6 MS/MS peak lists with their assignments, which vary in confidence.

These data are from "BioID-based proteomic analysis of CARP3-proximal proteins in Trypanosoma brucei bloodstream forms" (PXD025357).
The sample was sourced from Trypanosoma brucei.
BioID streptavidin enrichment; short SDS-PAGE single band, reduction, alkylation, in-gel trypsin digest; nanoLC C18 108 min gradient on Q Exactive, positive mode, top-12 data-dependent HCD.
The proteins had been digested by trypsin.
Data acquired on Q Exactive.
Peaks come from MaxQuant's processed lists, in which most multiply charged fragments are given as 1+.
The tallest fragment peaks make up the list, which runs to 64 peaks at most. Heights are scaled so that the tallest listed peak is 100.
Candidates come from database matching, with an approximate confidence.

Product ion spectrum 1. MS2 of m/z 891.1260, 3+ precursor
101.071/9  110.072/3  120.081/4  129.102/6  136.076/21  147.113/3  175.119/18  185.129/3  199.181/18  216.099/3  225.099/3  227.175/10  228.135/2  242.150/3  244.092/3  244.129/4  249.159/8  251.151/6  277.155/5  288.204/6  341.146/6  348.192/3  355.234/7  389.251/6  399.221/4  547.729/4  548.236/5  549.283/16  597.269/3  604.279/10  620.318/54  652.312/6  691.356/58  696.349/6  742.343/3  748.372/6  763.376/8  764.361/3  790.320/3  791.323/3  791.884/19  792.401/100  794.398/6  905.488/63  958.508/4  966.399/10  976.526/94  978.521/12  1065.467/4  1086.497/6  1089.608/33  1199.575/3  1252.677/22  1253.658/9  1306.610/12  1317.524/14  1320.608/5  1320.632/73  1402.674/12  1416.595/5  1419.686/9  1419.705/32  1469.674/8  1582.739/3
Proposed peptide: ILQSAQH[+57.0215]NQQDVYIALTAAC[+57.0215]TLR
Probability: 0.65
Also possible: none
Fragment ions: y1+ 175.12 | y2+ 288.20 | y3+ 389.25 | y4+ 549.28 | y5+ 620.32 | y6+ 691.36 | y7+ 792.40 | y8+ 905.49 | y9+ 976.53 | y10+ 1089.61 | y11+ 1252.68 | b2+ 227.18 | b3+ 355.23 | b11+ 1320.63 | b12+ 1419.71 | b13++ 791.88 | y9-H2O+ 958.51 | b11-NH3++ 652.31 | b12-NH3+ 1402.67 | a2+ 199.18 | int. IA 185.13 | int. QS 216.10 | int. LQ 242.15 | int. QD 244.09 | int. TAA 244.13 | int. YI-CO 249.16 | int. YI 277.16 | int. YIA 348.19 | immonium Q 101.07 | immonium H 110.07 | immonium Y 136.08

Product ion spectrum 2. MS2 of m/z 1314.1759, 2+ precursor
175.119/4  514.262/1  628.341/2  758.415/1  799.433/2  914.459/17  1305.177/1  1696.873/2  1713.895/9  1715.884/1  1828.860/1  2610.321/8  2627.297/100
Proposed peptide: RVEESVVN[+0.9840]QGWITLQEAGINLDR
Probability: 0.40
Also possible: none
Fragment ions: y1+ 175.12 | y7+ 758.42 | y15+ 1713.90 | b4+ 514.26 | b7+ 799.43 | b8+ 914.46 | y15-NH3+ 1696.87 | parent-H2O++ 1305.18

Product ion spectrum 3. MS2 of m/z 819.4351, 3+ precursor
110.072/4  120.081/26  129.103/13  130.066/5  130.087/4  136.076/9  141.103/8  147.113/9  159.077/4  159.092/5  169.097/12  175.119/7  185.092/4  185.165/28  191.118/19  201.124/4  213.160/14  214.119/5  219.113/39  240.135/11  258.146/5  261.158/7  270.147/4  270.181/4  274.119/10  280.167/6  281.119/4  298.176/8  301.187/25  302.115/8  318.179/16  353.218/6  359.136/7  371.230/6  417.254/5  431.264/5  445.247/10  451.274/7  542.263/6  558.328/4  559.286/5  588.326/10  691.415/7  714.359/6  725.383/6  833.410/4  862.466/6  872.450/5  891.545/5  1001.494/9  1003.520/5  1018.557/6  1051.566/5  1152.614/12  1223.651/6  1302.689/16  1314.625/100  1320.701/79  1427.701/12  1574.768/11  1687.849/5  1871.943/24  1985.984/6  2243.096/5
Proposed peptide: LVGTVNPSLFLPTDEFHHYLR selected as M+1
Probability: 0.98
Also possible: none
Cleavages seen: 15 of 20
Fragment ions: y1+ 175.12 | y3+ 451.27 | y4+ 588.33 | y5+ 725.38 | y6+ 872.45 | y7+ 1001.49 | y10+ 1314.63 | y11+ 1427.70 | y11++ 714.36 | y12+ 1574.77 | y13+ 1687.85 | y15+ 1871.94 | y16+ 1985.98 | y19+ 2243.10 | b2+ 213.16 | b3+ 270.18 | b4+ 371.23 | b4-H2O+ 353.22 | a2+ 185.17 | int. GT 159.08 | int. PS 185.09 | int. TV 201.12 | int. VN 214.12 | int. VGT-H2O 240.14 | int. VGT 258.15 | int. LF 261.16 | int. PSL-H2O 280.17 | int. PSL 298.18 | int. PSLF 445.25 | int. PSLFL 558.33 | immonium H 110.07 | immonium F 120.08 | immonium Y 136.08

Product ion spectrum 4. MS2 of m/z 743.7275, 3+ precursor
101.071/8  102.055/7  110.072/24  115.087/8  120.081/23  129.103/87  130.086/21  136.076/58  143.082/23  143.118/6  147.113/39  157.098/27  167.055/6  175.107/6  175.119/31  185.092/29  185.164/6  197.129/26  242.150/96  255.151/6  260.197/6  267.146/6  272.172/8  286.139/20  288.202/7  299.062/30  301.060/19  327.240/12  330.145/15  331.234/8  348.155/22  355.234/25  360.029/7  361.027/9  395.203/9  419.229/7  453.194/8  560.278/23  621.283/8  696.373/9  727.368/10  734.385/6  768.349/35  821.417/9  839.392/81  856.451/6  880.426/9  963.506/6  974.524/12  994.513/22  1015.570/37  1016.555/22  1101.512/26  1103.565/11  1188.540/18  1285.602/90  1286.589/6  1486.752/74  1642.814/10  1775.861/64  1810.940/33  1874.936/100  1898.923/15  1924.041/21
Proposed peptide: AAVIVANHYAMK[+57.0215]ADSGLEALK
Probability: 0.20
Also possible: AAVIVANHYAM[+57.0215]KADSGLEALK (confidence 0.10)
Too few site-determining ions to place the modification firmly.
Fragment ions for the leading candidate: y1+ 147.11 | y2+ 260.20 | y3+ 331.23 | y13++ 727.37 | y16+ 1775.86 | y17+ 1874.94 | y18++ 994.51 | y19+++ 696.37 | b2+ 143.08 | b3+ 242.15 | b4+ 355.23 | b18+ 1898.92 | y1-H2O+ 129.10 | y1-NH3+ 130.09 | a2+ 115.09 | a4+ 327.24 | immonium E 102.06 | immonium H 110.07 | immonium Y 136.08

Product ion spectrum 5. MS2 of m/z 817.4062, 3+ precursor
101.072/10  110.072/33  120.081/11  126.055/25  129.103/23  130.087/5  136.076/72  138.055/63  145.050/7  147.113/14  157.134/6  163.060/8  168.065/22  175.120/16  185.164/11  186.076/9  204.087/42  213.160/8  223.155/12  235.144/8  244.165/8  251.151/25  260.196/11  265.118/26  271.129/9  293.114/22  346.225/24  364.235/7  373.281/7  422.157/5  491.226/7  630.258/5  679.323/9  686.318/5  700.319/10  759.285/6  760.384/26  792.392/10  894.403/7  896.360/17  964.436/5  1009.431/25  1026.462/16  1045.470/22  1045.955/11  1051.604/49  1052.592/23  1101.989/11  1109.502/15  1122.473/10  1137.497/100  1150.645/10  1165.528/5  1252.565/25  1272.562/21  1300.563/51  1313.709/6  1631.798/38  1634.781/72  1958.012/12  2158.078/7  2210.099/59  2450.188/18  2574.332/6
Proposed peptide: YEEAHEHLQYVTSH[+15.9949]THVLLK
Probability: 0.35
Also possible: YEEAHEHLQYVTSHTH[+15.9949]VLLK (confidence 0.35)
Too few site-determining ions to place the modification firmly.
Fragment ions for the leading candidate: y1+ 147.11 | y2+ 260.20 | y3+ 373.28 | y9+ 1051.60 | y10+ 1150.65 | y11+ 1313.71 | y16+ 1958.01 | y18+ 2158.08 | b2+ 293.11 | b3+ 422.16 | b5+ 630.26 | b6+ 759.29 | b7+ 896.36 | b8+ 1009.43 | b9+ 1137.50 | b10+ 1300.56 | b11++ 700.32 | y1-H2O+ 129.10 | y1-NH3+ 130.09 | a2+ 265.12 | a9+ 1109.50 | a10+ 1272.56 | immonium Q 101.07 | immonium H 110.07 | immonium Y 136.08

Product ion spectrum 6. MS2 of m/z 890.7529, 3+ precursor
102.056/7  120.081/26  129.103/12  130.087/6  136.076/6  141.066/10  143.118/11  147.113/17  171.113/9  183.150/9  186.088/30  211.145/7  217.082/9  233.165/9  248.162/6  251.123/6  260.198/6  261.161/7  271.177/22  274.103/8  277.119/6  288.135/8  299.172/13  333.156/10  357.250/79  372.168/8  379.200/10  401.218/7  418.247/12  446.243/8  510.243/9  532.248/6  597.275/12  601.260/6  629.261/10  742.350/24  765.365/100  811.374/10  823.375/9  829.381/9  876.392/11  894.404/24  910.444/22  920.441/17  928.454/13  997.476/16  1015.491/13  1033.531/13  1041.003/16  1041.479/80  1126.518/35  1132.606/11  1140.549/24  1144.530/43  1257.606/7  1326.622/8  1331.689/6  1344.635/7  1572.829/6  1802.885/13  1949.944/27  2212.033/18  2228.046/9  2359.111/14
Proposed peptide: AYHEQLSVSEISN[+0.9840]AVFEPASMMTK
Probability: 0.85
Also possible: AYHEQLSVSEISNAVFEPASMMTK selected as M+1 (confidence 0.15)
The extra dalton could be deamidation or an isotope peak.
Cleavages seen: 18 of 23
Fragment ions for the leading candidate: y1+ 147.11 | y2+ 248.16 | y3+ 379.20 | y4+ 510.24 | y5+ 597.28 | y7+ 765.37 | y8+ 894.40 | y9+ 1041.48 | y10+ 1140.55 | y12+ 1326.62 | b3+ 372.17 | b5+ 629.26 | b6+ 742.35 | b7+ 829.38 | b8+ 928.45 | b9+ 1015.49 | b10+ 1144.53 | b11+ 1257.61 | b12+ 1344.64 | y1-H2O+ 129.10 | y1-NH3+ 130.09 | y8-H2O+ 876.39 | b7-H2O+ 811.37 | b8-H2O+ 910.44 | b9-H2O+ 997.48 | b10-H2O+ 1126.52 | int. AV-CO 143.12 | int. AV 171.11 | int. SE 217.08 | int. SN[+0.9840]A 274.10 | int. FE 277.12 | immonium E 102.06 | immonium F 120.08 | immonium Y 136.08